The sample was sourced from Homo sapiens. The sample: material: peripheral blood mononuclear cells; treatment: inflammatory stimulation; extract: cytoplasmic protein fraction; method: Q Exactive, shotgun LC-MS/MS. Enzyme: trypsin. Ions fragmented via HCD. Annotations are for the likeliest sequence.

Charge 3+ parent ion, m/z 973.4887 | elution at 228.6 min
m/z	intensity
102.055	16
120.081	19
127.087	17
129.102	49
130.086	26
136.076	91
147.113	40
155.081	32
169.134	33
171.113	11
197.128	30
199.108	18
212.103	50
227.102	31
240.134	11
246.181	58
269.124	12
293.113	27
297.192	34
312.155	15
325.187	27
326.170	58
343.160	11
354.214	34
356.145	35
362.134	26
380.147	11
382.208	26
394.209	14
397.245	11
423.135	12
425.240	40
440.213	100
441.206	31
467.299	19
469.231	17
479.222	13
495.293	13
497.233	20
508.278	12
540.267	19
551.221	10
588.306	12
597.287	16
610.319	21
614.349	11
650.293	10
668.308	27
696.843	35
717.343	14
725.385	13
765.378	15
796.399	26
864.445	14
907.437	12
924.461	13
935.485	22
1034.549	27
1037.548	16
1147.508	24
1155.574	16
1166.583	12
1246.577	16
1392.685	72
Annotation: 102.055: Imm-E | 120.081: Imm-F | 129.102: y1-18 | 130.086: y1-17 | 136.076: Imm-Y | 147.113: y1 | 171.113: b2 | 212.103: int. GPG | 246.181: y2 | 269.124: int. GPGG | 297.192: a4 | 312.155: int. DPV | 325.187: b4 | 326.170: int. LDP | 343.160: int. GGLD | 354.214: a5 | 356.145: int. PEE | 362.134: int. YES-18 | 380.147: int. YES | 382.208: b5 | 423.135: int. C[Carbamidomethyl]FD | 425.240: int. LDPV | 440.213: int. PGGLD | 467.299: a6 | 469.231: int. LPEE | 495.293: b6 | 508.278: y4 | 588.306: int. PVEVY | 597.287: int. PEELQ | 610.319: b7 | 650.293: y5-18 | 668.308: y5 | 696.843: y11^2+ | 717.343: int. PVEVYE | 725.385: int. PEELQK | 796.399: y6 | 907.437: y7-17 | 924.461: y7 | 935.485: b10 | 1034.549: b11 | 1037.548: y8 | 1166.583: y9 | 1392.685: y11
ID: LGPGGLDPVEVYESLPEELQKC[Carbamidomethyl]FDVK (99%)
Modified residues: carbamidomethylation on C22
Calculated monoisotopic mass: 2917.4419 Da
Mass error: +0.8 ppm
Order not fixed by the main ion series: L1-G2, P3-G4, P8-E10, Y12-L15, P16-E17, F23-D24